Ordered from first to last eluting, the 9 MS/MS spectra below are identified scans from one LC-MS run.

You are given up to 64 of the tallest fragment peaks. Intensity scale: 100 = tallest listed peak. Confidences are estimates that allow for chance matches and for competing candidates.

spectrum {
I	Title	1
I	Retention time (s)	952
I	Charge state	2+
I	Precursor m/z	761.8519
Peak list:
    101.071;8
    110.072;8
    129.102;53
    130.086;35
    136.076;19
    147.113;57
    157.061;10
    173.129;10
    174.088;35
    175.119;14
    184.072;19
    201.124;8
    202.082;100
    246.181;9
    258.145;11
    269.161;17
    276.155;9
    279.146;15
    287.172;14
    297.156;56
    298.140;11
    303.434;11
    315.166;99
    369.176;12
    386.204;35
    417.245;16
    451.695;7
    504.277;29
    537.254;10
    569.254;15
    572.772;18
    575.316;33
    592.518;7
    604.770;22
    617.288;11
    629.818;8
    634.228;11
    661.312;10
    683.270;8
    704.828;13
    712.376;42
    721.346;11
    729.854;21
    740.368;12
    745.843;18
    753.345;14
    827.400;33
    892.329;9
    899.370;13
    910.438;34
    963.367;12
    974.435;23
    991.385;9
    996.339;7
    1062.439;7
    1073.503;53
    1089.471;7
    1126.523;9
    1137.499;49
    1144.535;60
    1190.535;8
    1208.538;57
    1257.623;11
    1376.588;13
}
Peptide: NSIAYM[+15.9949]DHASGNVK (0.99)
Fragment annotation: {"immonium H": 110.07, "y1-H2O": 129.10, "y1-NH3": 130.09, "immonium Y": 136.08, "y1": 147.11, "int. SI-CO": 173.13, "a2": 174.09, "b2-H2O": 184.07, "int. SI": 201.12, "b2": 202.08, "y2": 246.18, "a3": 287.17, "b3-H2O": 297.16, "b3-NH3": 298.14, "b3": 315.17, "b4-NH3": 369.18, "b4": 386.20, "y4": 417.25, "y5": 504.28, "y10-CH4SO²⁺": 537.25, "y10²⁺": 569.25, "y11-CH4SO²⁺": 572.77, "y6": 575.32, "y11²⁺": 604.77, "y12²⁺": 661.31, "y13²⁺": 704.83, "y7": 712.38, "precursor-CH4SO²⁺": 729.85, "y8": 827.40, "y9-CH4SO": 910.44, "y9": 974.44, "y10-CH4SO": 1073.50, "y10": 1137.50, "y11-CH4SO": 1144.54, "y11-H2O": 1190.54, "y11": 1208.54, "y12-CH4SO": 1257.62, "b13": 1376.59}

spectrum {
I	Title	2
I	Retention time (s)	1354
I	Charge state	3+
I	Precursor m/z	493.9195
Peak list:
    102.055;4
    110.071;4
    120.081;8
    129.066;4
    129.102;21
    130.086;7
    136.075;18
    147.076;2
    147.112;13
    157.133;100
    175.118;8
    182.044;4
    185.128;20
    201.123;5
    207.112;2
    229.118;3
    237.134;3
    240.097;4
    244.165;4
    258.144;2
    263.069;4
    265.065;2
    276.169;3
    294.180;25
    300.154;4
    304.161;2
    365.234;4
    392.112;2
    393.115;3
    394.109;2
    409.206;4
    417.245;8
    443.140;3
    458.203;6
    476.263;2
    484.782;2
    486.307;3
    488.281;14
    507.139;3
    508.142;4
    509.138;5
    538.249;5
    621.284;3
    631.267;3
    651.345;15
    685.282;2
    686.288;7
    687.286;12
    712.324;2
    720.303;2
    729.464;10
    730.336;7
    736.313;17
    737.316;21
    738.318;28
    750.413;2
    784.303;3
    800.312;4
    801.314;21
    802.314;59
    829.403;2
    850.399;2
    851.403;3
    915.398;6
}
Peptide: VDKNTGDVYALER (0.90)
Fragment annotation: {"immonium E": 102.06, "immonium Y": 136.08, "y1": 175.12, "y2": 304.16, "y3": 417.25, "y4": 488.28, "y5": 651.35, "b7-H2O": 712.32, "b7": 730.34, "y6": 750.41, "b8": 829.40}
Probable second peptide in the scan: ALDM[+15.9949]EDFK (2+, m/z 492.72): y1 147.11, b2 185.13, y2 294.18, b3 300.15, y3 409.21, y4 538.25, y5 685.28, y6 800.31

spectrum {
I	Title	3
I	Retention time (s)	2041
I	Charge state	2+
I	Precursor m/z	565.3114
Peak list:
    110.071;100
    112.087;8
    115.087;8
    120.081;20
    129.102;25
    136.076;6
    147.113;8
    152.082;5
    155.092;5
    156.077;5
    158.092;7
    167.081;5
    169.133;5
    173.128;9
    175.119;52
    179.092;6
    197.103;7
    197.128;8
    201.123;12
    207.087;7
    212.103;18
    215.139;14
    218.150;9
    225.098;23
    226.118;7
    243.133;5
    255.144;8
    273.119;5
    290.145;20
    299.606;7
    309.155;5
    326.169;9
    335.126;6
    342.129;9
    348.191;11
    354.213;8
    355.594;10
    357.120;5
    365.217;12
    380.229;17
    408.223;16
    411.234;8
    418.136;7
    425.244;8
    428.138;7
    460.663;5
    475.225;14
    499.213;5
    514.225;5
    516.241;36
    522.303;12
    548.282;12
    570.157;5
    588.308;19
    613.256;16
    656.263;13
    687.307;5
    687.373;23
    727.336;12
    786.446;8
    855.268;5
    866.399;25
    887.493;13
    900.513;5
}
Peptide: ELTVVLGQDR (0.99)
Fragment annotation: {"immonium R-NH3": 112.09, "y1-NH3": 158.09, "y1": 175.12, "a2": 215.14, "b2": 243.13, "y2-NH3": 273.12, "y2": 290.15, "b3-H2O": 326.17, "y4": 475.23, "y5": 588.31, "y6": 687.37, "y7": 786.45, "y8": 887.49}

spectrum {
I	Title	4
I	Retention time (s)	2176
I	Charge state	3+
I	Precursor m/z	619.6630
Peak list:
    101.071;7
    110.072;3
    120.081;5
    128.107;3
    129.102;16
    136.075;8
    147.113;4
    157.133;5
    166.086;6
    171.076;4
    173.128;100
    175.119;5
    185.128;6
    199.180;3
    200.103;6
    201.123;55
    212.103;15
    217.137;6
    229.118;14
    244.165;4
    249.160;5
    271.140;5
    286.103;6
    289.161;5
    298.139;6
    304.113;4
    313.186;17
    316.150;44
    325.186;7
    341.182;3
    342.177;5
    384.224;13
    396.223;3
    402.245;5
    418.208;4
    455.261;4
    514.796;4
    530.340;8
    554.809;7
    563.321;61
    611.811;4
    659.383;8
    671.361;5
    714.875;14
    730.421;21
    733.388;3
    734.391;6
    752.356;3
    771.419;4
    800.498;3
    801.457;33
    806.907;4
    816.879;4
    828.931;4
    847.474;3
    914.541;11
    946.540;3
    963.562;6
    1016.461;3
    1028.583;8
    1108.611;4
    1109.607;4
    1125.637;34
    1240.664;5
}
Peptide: SLDLSTDPNLAAEKINR (0.99)
Fragment annotation: {"int. LA-CO": 157.13, "a2": 173.13, "y1": 175.12, "int. LA": 185.13, "b2": 201.12, "int. PN": 212.10, "int. LD": 229.12, "int. STD-H2O": 286.10, "y2": 289.16, "b3-H2O": 298.14, "int. STD": 304.11, "b3": 316.15, "int. PNL": 325.19, "int. PNLA": 396.22, "y3": 402.25, "y9²⁺": 514.80, "y4": 530.34, "y10-NH3²⁺": 554.81, "y10²⁺": 563.32, "y5": 659.38, "y12²⁺": 671.36, "y13²⁺": 714.88, "y6": 730.42, "y14²⁺": 771.42, "y7": 801.46, "y15²⁺": 828.93, "y8": 914.54, "y9": 1028.58, "y10-NH3": 1108.61, "y10-NH3 13C": 1109.61, "y10": 1125.64, "y11": 1240.66}

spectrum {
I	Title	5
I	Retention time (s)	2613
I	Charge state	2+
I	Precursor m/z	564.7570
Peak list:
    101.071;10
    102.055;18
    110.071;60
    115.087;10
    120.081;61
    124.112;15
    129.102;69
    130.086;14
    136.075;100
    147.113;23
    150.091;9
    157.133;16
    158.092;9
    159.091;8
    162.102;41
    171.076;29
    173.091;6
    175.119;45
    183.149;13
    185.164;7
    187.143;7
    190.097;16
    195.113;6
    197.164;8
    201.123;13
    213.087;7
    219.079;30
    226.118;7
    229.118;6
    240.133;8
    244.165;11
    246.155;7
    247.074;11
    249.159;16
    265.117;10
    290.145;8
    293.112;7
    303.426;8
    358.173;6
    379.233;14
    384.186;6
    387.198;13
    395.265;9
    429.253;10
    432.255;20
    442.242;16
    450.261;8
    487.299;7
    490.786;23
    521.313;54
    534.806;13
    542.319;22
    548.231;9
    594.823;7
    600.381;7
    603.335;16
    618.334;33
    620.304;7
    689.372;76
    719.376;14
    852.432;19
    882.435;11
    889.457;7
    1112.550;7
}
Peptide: DMYVDLNMK (0.98)
Fragment annotation: {"y1-H2O": 129.10, "y1-NH3": 130.09, "immonium Y": 136.08, "y1": 147.11, "a2": 219.08, "b2": 247.07, "y5": 620.30, "y6": 719.38, "y7": 882.44}

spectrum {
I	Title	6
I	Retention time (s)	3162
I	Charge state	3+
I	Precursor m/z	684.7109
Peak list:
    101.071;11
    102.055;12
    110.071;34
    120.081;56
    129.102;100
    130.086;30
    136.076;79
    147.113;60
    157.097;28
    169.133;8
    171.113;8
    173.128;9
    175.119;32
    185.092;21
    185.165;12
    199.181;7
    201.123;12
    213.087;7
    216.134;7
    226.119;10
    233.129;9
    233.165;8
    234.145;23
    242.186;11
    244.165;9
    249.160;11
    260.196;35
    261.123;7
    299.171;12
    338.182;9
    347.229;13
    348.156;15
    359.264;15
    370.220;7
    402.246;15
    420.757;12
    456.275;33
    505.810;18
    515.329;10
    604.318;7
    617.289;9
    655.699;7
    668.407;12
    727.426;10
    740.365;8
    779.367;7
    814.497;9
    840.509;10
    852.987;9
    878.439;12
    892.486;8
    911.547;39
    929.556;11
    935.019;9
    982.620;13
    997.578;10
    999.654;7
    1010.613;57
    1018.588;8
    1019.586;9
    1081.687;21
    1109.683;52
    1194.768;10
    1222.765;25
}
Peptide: SPYIDKITHYNFLILSK (0.90)
Fragment annotation: {"immonium H": 110.07, "immonium F": 120.08, "y1-H2O": 129.10, "y1-NH3": 130.09, "immonium Y": 136.08, "y1": 147.11, "a2": 157.10, "b2": 185.09, "y2-H2O": 216.13, "y2": 234.15, "y3": 347.23, "b3": 348.16, "y16³⁺": 655.70, "b12²⁺": 740.37, "y14²⁺": 852.99, "y8": 997.58}

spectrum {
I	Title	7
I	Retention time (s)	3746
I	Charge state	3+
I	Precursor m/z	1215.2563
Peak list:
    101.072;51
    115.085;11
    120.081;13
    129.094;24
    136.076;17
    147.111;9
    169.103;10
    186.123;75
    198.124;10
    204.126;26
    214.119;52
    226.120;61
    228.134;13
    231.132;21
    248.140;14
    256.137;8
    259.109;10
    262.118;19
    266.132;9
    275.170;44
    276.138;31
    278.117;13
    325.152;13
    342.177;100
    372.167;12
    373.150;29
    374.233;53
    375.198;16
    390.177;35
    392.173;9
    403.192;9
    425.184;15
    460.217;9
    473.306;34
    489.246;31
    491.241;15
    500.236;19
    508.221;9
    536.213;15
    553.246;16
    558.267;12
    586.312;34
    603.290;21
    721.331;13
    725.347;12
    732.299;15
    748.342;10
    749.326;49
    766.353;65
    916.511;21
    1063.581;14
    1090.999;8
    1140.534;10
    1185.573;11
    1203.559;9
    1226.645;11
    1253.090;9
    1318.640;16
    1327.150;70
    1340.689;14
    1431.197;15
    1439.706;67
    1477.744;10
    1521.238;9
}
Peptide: NVQFNYPQPSVTDVTQNSFHNYFGGSEIVVAGK (0.99)
Fragment annotation: {"immonium Q": 101.07, "immonium F": 120.08, "immonium Y": 136.08, "y1": 147.11, "a2": 186.12, "int. PQ-CO": 198.12, "b2": 214.12, "int. PQ": 226.12, "int. VQ": 228.13, "int. FN": 262.12, "y3": 275.17, "b3-NH3": 325.15, "b3": 342.18, "int. SFH": 372.17, "int. QFN": 390.18, "int. FNY": 425.18, "y5": 473.31, "b4": 489.25, "int. PSVTD": 500.24, "int. QFNY": 553.25, "b5": 603.29, "b6-H2O": 748.34, "b6-NH3": 749.33, "b6": 766.35, "y10": 916.51, "y11": 1063.58, "y22²⁺": 1185.57, "y12": 1226.65, "y25-NH3²⁺": 1318.64, "y25²⁺": 1327.15, "y13": 1340.69, "y27-NH3²⁺": 1431.20, "y27²⁺": 1439.71, "y14": 1477.74, "y28²⁺": 1521.24}

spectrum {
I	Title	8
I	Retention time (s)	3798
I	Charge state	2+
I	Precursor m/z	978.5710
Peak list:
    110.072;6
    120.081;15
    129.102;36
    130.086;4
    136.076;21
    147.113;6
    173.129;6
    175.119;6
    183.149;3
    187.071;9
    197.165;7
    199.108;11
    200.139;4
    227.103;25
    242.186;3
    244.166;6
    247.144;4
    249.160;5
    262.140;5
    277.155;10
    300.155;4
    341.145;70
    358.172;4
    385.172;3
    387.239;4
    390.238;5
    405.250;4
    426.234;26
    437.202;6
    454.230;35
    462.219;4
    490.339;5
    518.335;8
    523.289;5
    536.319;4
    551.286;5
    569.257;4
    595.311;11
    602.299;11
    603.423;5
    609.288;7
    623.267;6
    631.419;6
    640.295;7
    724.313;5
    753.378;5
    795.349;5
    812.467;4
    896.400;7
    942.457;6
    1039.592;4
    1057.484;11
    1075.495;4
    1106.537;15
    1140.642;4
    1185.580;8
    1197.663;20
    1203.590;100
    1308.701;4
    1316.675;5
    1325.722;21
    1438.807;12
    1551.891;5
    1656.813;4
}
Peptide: KLYLIQGTQVYIFLTR (0.99)
Fragment annotation: {"immonium F": 120.08, "immonium Y": 136.08, "y1": 175.12, "b2": 242.19, "b3-H2O": 387.24, "int. LYL": 390.24, "b3": 405.25, "a4": 490.34, "b4": 518.34, "int. VYIF": 523.29, "y4": 536.32, "a5": 603.42, "b5": 631.42, "y6": 812.47, "y8": 1039.59, "y9": 1140.64, "y10": 1197.66, "y11-NH3": 1308.70, "y11": 1325.72, "y12": 1438.81, "y13": 1551.89}
Probable second peptide in the scan: DAIPENLPPLTADFAEDK (2+, m/z 978.48): y1 147.11, b2 187.07, y2 262.14, b3 300.16, y4 462.22, y5 609.29, b6 640.30, y6 724.31, b7 753.38, y7 795.35, y8 896.40, y10 1106.54, y11 1203.59, y12 1316.68, y15 1656.81

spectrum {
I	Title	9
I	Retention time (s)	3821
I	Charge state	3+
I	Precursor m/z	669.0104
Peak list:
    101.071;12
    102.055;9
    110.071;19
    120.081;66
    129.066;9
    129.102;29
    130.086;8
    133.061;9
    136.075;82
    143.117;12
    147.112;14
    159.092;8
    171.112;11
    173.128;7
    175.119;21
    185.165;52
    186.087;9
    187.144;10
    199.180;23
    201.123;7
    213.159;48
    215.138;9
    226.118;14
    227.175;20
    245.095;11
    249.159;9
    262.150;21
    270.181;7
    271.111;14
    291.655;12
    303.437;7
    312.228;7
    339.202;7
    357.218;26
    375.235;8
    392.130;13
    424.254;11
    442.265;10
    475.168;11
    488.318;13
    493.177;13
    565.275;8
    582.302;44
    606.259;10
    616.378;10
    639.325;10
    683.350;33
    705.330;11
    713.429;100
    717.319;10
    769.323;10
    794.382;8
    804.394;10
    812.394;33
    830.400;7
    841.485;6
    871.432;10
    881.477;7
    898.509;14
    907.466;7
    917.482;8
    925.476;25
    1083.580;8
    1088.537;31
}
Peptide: VIVPM[+15.9949]M[+15.9949]TLYLETPYFR (0.99)
Fragment annotation: {"immonium E": 102.06, "immonium F": 120.08, "immonium Y": 136.08, "y1": 175.12, "a2": 185.17, "int. TL-CO": 187.14, "b2": 213.16, "int. TL": 215.14, "int. PM[+15.9949]": 245.10, "y4²⁺": 291.66, "b3": 312.23, "int. PM[+15.9949]M[+15.9949]": 392.13, "int. PM[+15.9949]M[+15.9949]T": 493.18, "y4-NH3": 565.28, "y4": 582.30, "int. PM[+15.9949]M[+15.9949]TL": 606.26, "y5": 683.35, "int. PM[+15.9949]M[+15.9949]TLY": 769.32, "y6-H2O": 794.38, "b7": 804.39, "y6": 812.39, "y7-H2O": 907.47, "b8": 917.48, "y7": 925.48, "y8": 1088.54}
Probable second peptide in the scan: LLFWGGSYGGAGQPQLISR (3+, m/z 669.69): b2 227.18, y2 262.15, y3 375.24, y4 488.32, y5 616.38, y6 713.43, y7 841.49, y8 898.51

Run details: Peptides were generated by digestion with trypsin. What were the spectra measured on? Q Exactive HF-X.